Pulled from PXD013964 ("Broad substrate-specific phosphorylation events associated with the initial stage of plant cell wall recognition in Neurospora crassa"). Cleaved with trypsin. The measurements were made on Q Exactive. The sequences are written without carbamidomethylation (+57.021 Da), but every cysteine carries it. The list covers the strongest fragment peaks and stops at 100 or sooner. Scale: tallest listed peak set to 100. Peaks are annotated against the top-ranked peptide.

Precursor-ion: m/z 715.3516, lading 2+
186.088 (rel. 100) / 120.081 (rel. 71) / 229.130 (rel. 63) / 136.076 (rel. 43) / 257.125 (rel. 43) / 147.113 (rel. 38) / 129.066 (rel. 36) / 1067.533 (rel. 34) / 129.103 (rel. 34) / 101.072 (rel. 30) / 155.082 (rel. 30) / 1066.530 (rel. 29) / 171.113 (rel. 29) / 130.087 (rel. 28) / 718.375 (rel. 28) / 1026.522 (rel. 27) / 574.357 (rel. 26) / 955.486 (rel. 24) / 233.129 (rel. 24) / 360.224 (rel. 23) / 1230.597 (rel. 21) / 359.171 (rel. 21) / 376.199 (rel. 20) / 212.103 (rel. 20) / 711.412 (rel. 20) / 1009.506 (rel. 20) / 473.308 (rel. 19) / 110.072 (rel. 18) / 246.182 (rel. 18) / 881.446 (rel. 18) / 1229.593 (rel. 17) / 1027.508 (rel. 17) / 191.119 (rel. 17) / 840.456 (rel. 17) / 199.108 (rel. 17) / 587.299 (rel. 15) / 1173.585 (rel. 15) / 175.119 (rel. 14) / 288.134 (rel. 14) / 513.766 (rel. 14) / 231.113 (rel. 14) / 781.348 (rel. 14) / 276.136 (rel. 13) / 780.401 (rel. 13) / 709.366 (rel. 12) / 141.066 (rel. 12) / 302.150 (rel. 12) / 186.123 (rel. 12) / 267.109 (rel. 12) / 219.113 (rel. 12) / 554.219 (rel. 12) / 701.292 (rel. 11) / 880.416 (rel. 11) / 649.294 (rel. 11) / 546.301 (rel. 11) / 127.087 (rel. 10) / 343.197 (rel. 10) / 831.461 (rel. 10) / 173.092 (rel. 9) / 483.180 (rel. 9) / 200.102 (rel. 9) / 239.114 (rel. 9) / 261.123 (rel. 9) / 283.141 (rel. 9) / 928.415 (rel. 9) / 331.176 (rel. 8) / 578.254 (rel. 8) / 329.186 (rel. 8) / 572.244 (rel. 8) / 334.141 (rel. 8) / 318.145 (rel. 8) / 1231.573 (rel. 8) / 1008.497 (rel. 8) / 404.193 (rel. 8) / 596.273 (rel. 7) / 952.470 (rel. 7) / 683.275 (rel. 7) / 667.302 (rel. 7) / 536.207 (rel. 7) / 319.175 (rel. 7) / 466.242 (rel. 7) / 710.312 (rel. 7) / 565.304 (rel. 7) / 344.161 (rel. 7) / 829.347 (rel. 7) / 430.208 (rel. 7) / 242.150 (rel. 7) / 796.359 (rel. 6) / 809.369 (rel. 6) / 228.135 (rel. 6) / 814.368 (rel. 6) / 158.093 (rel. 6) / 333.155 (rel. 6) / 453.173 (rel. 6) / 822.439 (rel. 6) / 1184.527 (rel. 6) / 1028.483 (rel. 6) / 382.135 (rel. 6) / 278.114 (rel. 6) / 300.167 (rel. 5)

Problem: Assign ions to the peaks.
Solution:
b3 186.09
F immonium 120.08
a4 229.13
b4 257.13
y1 147.11
b2 129.07
y1-H2O 129.10
a2 101.07
y1-NH3 130.09
y9 1026.52
y5 574.36
y8 955.49
y3 360.22
a5 376.20
y6 711.41
y4 473.31
H immonium 110.07
y2 246.18
int AF-CO 191.12
y7 840.46
y10²⁺ 587.30
y10 1173.59
y9²⁺ 513.77
int GAF 276.14
int EH 267.11
int AF 219.11
b8-H2O 701.29
y3-NH3 343.20
int DEHT 483.18
int AGA 200.10
b4-H2O 239.11
b7-H2O 572.24
int FAD 334.14
b5 404.19
int HTIN 466.24
int IN 228.14
a3 158.09
int ADEH 453.17
b12 1184.53
int DEH 382.14

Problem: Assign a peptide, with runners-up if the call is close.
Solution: GAGAFADEHTINVK 90%

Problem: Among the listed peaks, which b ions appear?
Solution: b2, b3, b4, b5 and b12.

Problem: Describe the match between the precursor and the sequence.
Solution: Theory gives m/z 715.3571; the error is then -7.8 ppm.